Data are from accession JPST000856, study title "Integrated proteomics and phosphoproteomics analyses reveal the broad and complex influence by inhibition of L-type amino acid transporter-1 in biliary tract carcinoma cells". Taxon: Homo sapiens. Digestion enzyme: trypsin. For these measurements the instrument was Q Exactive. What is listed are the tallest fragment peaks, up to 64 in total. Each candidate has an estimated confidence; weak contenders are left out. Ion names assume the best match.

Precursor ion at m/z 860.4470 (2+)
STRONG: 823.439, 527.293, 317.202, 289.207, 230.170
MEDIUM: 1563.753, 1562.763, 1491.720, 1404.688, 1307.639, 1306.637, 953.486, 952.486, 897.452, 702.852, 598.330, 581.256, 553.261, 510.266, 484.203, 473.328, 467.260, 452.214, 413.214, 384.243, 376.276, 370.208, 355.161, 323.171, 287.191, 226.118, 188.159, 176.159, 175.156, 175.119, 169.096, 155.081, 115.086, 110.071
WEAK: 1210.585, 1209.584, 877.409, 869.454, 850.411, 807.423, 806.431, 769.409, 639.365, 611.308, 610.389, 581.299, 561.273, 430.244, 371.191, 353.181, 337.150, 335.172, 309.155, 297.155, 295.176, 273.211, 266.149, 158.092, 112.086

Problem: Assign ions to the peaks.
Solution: 112.09: immonium R-NH3 | 158.09: y1-NH3 | 175.12: y1 | 226.12: int PGA | 230.17: intact tag | 266.15: int APP | 289.21: a1 | 297.16: int PQA | 317.20: b1 | 323.17: int PPGA | 337.15: int EPQ-H2O | 353.18: int PPAS | 355.16: int EPQ | 413.21: y4-NH3 | 430.24: y4 | 452.21: int PPGAE | 484.20: int EEPQ | 510.27: y5-NH3 | 527.29: y5 | 581.26: int PPGAEE | 581.30: y6-NH3 | 598.33: y6 | 639.37: b5 | 823.44: y8 | 869.45: a7 | 897.45: b7 | 952.49: y9 | 1209.58: y12 | 1210.59: y12 iso1 | 1306.64: y13

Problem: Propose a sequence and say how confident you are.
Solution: [TMT6plex]-SPPGAEEPQAPPASR 99%

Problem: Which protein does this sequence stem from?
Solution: Reticulophagy regulator 3 (RETREG3, Q86VR2), residues 360 to 374.

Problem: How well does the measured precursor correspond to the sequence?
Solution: The mass error is +0.2 ppm, as the calculated m/z is 860.4468.